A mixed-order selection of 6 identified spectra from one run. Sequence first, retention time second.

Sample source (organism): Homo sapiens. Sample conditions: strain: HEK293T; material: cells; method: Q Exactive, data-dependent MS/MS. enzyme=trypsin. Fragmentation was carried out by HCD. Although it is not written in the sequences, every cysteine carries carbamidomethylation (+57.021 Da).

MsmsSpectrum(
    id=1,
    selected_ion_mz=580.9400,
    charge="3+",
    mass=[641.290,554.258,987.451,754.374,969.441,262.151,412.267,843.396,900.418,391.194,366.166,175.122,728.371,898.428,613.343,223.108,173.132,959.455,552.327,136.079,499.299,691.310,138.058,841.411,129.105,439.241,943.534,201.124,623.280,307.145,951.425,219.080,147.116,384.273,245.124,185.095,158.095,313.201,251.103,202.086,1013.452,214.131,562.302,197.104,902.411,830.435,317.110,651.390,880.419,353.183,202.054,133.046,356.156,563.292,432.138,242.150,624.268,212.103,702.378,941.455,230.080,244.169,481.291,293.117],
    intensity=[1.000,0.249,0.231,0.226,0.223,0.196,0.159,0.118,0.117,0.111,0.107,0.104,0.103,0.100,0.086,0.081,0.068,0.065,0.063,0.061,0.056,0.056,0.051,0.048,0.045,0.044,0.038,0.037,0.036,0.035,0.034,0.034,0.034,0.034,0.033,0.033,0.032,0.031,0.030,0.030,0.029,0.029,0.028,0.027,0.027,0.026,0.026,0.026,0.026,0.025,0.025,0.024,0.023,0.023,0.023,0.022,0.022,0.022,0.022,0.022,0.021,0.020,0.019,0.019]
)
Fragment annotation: y2 at 262.15, y3 at 391.19, y4 at 554.26, y5 at 641.29, y6 at 754.37, y7 at 841.41, y8 at 898.43, y9 at 1013.45, b2 at 214.13, b3 at 313.20, b4 at 412.27, b5 at 499.30, b6 at 613.34, b7 at 728.37, b8 at 843.40, b9 at 900.42, b10 at 987.45, y2-NH3 at 245.12, y5-H2O at 623.28, y5-NH3 at 624.27, y8-H2O at 880.42, b2-NH3 at 197.10, b5-H2O at 481.29, b10-H2O at 969.44, a4 at 384.27, a10 at 959.46, int SI at 201.12, int SY-CO at 223.11, int SY at 251.10, int SND at 317.11, int SNDD at 432.14
Peptide: GRVVSNDDGSISYESR
P(correct): 90%
RT: 57.8 min

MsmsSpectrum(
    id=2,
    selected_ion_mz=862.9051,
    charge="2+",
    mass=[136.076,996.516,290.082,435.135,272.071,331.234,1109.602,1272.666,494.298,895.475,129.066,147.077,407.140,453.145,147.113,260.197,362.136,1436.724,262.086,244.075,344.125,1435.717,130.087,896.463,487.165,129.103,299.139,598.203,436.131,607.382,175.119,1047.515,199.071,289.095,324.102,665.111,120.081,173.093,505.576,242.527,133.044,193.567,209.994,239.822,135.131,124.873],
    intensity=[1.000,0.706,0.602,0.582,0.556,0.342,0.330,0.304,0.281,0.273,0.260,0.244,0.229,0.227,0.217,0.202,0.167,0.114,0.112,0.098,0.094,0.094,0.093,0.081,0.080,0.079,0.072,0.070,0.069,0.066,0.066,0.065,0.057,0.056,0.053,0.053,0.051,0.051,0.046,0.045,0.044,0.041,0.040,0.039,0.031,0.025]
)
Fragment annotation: y1 at 147.11, y2 at 260.20, y3 at 331.23, y4 at 494.30, y5 at 607.38, y7 at 895.48, y8 at 996.52, y9 at 1109.60, y10 at 1272.67, y11 at 1435.72, b2 at 290.08, b3 at 453.15, y1-H2O at 129.10, y1-NH3 at 130.09, b2-H2O at 272.07, b3-H2O at 435.14, b4-H2O at 598.20, a2 at 262.09, int CQ at 289.10, int CY at 324.10, int CYY at 487.17, imm C(cam) at 133.04, imm Y at 136.08, y11 iso1 at 1436.72
Peptide: ECYYLTCQLYALK
P(correct): 99%
RT: 192.1 min

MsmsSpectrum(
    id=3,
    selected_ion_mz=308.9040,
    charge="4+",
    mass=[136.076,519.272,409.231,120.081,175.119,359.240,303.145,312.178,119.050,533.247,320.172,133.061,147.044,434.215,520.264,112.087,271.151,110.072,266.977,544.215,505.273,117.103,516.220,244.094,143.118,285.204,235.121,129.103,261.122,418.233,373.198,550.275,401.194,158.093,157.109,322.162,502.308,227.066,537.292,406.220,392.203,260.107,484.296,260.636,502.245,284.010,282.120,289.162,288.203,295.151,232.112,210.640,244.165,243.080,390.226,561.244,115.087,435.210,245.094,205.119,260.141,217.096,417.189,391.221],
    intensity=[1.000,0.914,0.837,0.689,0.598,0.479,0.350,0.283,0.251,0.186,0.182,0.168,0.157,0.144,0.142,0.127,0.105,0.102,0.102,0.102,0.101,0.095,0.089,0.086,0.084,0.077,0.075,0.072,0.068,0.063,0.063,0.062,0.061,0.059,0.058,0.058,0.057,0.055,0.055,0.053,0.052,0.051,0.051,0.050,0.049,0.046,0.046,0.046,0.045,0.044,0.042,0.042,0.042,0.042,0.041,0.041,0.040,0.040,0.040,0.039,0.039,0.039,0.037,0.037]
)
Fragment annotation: y1 at 175.12, y2 at 312.18, y3 at 409.23, y3++ at 205.12, y4 at 537.29, b2 at 320.17, b3 at 434.22, y1-H2O at 157.11, y1-NH3 at 158.09, y2-NH3 at 295.15, y3-H2O at 391.22, y3-NH3 at 392.20, y4-NH3 at 520.26, y4-NH3++ at 260.64, b2-NH3 at 303.15, b3-NH3 at 417.19, a3 at 406.22, int PH at 235.12, int DQ at 244.09, int RN at 271.15, int RNFD at 533.25, imm H at 110.07, imm R-NH3 at 112.09, imm F at 120.08, imm Y at 136.08
Peptide: YRNFDQPHR
P(correct): 99%
RT: 35.1 min

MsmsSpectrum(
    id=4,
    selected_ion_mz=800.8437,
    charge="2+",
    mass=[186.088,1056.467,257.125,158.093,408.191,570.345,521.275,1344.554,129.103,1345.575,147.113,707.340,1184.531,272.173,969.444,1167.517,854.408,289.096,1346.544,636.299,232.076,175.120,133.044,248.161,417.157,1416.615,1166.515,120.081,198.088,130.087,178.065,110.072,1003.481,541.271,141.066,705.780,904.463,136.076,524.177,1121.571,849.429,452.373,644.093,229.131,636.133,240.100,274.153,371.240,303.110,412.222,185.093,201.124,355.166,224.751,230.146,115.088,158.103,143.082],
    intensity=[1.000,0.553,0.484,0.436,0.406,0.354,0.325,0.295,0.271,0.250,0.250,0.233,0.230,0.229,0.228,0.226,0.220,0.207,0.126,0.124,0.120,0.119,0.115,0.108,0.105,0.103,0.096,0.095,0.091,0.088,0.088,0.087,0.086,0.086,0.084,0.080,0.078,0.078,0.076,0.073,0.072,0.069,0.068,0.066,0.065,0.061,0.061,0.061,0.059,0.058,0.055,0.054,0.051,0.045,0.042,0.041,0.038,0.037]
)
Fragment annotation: y1 at 147.11, y2 at 248.16, y3 at 408.19, y4 at 521.28, y5 at 636.30, y6 at 707.34, y7 at 854.41, y8 at 969.44, y9 at 1056.47, y10 at 1184.53, y11 at 1344.55, b2 at 186.09, b3 at 257.13, b4 at 417.16, y1-H2O at 129.10, y1-NH3 at 130.09, y2-H2O at 230.15, y10-H2O at 1166.52, y10-NH3 at 1167.52, b3-NH3 at 240.10, a2 at 158.09, a3 at 229.13, int AA-CO at 115.09, int AA at 143.08, int AC at 232.08, int CQ at 289.10, int AAC at 303.11, imm F at 120.08, imm C(cam) at 133.04
Peptide: NAACQSDFADLCTK
P(correct): 99%
RT: 100.6 min

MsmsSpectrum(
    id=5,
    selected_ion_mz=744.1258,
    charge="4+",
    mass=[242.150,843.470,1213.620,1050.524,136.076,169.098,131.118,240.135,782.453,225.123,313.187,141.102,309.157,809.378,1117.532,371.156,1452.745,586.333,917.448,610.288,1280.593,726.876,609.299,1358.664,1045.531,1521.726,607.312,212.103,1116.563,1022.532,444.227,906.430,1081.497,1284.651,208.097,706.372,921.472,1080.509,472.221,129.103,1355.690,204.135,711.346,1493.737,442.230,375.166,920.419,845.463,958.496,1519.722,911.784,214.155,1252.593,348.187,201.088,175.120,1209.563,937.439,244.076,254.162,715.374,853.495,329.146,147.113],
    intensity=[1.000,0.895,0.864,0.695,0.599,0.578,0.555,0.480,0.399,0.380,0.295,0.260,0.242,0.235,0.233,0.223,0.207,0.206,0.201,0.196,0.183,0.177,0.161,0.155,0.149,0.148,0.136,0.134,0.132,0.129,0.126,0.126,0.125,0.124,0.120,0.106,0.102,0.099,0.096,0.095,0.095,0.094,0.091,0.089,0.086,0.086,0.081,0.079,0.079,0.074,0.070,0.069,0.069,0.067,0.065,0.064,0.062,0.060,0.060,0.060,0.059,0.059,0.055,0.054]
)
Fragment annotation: y1 at 147.11, y2 at 204.14, y4 at 348.19, y8 at 843.47, y9 at 958.50, y10 at 1045.53, y11 at 1116.56, y12 at 1213.62, y12++ at 607.31, y13 at 1284.65, y14 at 1355.69, y15 at 1452.75, y15++ at 726.88, b2 at 242.15, b3 at 313.19, b4 at 442.23, b8 at 921.47, b9 at 1050.52, b12 at 1358.66, b13 at 1521.73, y1-H2O at 129.10, b2-NH3 at 225.12, a2 at 214.16, a9 at 1022.53, a13 at 1493.74, int PA-CO at 141.10, int PA at 169.10, int AE at 201.09, int PN at 212.10, int PAA at 240.14, int PR at 254.16, int PPN at 309.16, int QAE at 329.15, int PASD at 371.16, int PNY at 375.17, int PPNY at 472.22, int PRPEE at 609.30, imm Y at 136.08
Peptide: LQAEPRPEEPPNYPAAPASDPLREGSGK
P(correct): 99%
RT: 106.2 min

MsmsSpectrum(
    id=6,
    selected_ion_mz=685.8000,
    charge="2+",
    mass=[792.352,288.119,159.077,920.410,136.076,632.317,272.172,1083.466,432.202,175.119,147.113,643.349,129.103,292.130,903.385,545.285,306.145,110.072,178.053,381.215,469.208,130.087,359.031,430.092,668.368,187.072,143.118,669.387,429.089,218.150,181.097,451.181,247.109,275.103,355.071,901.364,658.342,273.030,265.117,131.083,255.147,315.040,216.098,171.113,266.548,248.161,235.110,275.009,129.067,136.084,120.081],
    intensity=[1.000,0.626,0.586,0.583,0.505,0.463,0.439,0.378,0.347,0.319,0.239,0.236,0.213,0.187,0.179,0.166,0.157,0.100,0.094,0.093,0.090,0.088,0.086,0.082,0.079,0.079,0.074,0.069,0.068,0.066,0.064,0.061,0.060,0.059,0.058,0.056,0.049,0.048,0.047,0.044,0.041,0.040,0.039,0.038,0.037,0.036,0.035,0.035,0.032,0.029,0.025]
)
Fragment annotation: y1 at 175.12, y2 at 272.17, y3 at 432.20, y4 at 545.29, y5 at 632.32, y6 at 792.35, y7 at 920.41, y8 at 1083.47, b2 at 159.08, b3 at 288.12, b4 at 451.18, y2-NH3 at 255.15, y7-NH3 at 903.39, a2 at 131.08, int GE at 187.07, int YQ at 292.13, imm Y at 136.08
Peptide: TGEYQCSLCPR
P(correct): 99%
RT: 64.5 min